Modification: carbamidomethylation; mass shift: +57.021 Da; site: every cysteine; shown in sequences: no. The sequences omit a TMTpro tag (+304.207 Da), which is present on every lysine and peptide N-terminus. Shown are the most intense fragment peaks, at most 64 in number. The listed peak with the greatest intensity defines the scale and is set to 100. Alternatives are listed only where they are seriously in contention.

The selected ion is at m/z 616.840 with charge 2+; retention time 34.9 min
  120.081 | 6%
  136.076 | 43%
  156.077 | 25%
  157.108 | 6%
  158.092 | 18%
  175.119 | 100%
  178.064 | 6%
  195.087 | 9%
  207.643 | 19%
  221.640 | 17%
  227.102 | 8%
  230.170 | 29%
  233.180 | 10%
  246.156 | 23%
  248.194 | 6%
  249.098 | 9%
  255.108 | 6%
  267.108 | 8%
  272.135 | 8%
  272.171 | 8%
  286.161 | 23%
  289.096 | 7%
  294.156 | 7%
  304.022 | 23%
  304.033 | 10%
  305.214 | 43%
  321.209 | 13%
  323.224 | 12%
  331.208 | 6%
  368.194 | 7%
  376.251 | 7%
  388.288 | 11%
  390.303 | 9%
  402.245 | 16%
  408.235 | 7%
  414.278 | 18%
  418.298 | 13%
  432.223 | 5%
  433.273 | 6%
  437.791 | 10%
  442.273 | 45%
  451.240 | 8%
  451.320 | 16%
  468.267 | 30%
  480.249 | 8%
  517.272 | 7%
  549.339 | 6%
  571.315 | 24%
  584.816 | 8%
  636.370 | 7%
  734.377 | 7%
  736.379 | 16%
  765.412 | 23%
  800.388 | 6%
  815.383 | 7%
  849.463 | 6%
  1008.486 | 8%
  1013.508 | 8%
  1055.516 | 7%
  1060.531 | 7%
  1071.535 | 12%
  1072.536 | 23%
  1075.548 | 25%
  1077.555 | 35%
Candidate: LMSEHGVR
Probability: 99%
Elemental formula: C46[13C]7H90N14[15N]2O15S
Calculated mass: 1231.6668 Da
Intensity explained: 30%
Order not shown by the fragments: none
Fragment matches: 175.119 is y1+, 331.208 is y3+, 468.267 is y4+, 815.383 is y7+, 418.298 is b1+, 549.339 is b2+, 636.370 is b3+, 765.412 is b4+, 480.249 is b6++, 157.108 is y1-H2O+, 158.092 is y1-NH3+, 451.240 is y4-NH3+, 390.303 is a1+, 294.156 is HGV internal, 305.214 is intact tag
Likely co-fragmented peptide: HEYQANGPEDLNR [z=3] - 402.245 is y3+, 517.272 is y4+, 571.315 is b2+, 734.377 is b3+, 800.388 is y7+

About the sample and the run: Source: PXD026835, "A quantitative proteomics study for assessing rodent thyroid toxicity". The sample under study is from Rattus norvegicus. Conditions of this sample: strain: Wistar (RjHan:WI), male; material: liver; fraction: 2. Digested with trypsin. Fragmentation: HCD; instrument: Q Exactive HF.